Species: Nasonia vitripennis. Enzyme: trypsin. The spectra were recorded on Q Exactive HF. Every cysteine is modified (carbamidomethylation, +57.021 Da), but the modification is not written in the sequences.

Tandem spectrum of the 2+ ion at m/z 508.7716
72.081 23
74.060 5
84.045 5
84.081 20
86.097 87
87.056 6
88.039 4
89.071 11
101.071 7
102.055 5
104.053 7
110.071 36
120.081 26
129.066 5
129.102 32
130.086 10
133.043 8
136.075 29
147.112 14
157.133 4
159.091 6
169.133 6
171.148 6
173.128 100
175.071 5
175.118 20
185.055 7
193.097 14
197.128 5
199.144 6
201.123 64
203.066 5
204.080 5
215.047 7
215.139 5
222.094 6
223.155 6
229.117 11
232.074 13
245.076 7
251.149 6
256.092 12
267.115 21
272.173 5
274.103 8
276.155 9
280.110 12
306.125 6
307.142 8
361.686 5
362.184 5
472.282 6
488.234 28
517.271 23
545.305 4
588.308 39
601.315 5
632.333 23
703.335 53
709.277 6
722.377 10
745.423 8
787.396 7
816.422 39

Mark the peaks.
175.12 -> y1; 517.27 -> y5; 588.31 -> y6; 703.34 -> y7; 816.42 -> y8; 201.12 -> b2; 173.13 -> a2; 101.07 -> AG-CO internal; 129.07 -> AG internal; 229.12 -> LD internal; 72.08 -> imm(V); 84.05 -> imm(E-H2O); 86.10 -> imm(L/I); 88.04 -> imm(D); 102.06 -> imm(E)

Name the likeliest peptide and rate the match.
1. SLLDAGGVER [0.99]
Probable co-eluting peptide: DSALSQLER (2+, m/z 509.76): 203.07 -> b2; 274.10 -> b3; 545.31 -> y4; 632.33 -> y5; 745.42 -> y6